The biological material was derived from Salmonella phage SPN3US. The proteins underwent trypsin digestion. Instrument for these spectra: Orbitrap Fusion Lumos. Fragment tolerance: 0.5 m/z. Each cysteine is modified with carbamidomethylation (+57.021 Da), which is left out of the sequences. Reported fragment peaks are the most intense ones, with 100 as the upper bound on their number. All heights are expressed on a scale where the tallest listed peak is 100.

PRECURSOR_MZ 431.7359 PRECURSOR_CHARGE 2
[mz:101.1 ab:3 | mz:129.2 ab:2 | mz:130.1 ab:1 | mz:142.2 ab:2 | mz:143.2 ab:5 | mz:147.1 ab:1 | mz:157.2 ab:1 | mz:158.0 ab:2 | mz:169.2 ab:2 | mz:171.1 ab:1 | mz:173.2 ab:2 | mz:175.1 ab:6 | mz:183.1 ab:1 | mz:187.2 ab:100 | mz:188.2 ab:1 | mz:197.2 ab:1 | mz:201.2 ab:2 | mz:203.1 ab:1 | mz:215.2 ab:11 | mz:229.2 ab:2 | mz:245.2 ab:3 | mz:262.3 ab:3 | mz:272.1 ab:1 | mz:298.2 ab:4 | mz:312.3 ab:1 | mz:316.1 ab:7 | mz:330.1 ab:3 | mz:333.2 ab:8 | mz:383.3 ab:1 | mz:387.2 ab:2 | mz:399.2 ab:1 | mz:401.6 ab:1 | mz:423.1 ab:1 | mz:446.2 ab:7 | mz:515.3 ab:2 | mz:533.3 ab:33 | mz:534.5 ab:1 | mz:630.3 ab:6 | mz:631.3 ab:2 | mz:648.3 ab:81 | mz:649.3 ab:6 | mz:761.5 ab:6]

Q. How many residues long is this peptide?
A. The peptide is 8 residues long.

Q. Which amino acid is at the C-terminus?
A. Arginine, written R.

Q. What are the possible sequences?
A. TLDSLASR
Estimated probability: 99%

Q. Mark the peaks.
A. 175.1 [y1] | 187.2 [a2] | 215.2 [b2] | 245.2 [y2-NH3] | 262.3 [y2] | 316.1 [y3-NH3] | 330.1 [b3] | 333.2 [y3] | 446.2 [y4] | 533.3 [y5] | 534.5 [y5 13C] | 630.3 [y6-H2O] | 648.3 [y6] | 649.3 [y6 13C] | 761.5 [y7]

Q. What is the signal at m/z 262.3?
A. The peak at m/z 262.3 comes from y2, that is, the last 2 residues (SR), charge 1+.

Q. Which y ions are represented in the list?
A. y1, y2, y3, y4, y5, y6 and y7.

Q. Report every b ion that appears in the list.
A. b2 and b3.

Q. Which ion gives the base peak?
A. The signal at m/z 187.2 is annotated a2: the first 2 residues (TL), charge 1+, minus CO.